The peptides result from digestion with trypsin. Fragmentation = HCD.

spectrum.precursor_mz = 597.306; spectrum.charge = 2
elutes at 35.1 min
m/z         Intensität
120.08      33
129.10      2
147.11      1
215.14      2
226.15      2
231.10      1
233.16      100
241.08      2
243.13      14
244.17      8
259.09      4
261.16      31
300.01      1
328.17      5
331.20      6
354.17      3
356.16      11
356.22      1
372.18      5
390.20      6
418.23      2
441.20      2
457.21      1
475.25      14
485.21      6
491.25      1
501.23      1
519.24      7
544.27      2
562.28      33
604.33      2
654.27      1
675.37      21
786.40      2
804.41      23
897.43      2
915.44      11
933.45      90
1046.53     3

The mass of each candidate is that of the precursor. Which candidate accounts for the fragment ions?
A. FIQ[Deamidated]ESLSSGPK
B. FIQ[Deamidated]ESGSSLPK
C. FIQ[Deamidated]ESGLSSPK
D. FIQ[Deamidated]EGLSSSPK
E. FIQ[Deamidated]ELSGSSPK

Option: E; peptide: FIQ[Deamidated]ELSGSSPK. Matched b and y ion counts: 10 for A, 9 for B, 11 for C, 11 for D and 13 for E.

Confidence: almost certain
Annotation: {"120.08": "imm(F)", "129.10": "y1-H2O", "147.11": "y1", "215.14": "internal-IQ[Deamidated]-CO", "226.15": "y2-H2O", "231.10": "internal-Q[Deamidated]E-CO", "233.16": "a2", "241.08": "internal-Q[Deamidated]E-H2O", "243.13": "internal-IQ[Deamidated]", "244.17": "y2", "259.09": "internal-Q[Deamidated]E", "261.16": "b2", "331.20": "y3", "354.17": "internal-IQ[Deamidated]E-H2O", "372.18": "internal-IQ[Deamidated]E", "390.20": "b3", "418.23": "y4", "475.25": "y5", "491.25": "a4", "501.23": "b4-H2O", "519.24": "b4", "544.27": "y6-H2O", "562.28": "y6", "675.37": "y7", "786.40": "y8-H2O", "804.41": "y8", "915.44": "y9-H2O", "933.45": "y9", "1046.53": "y10"}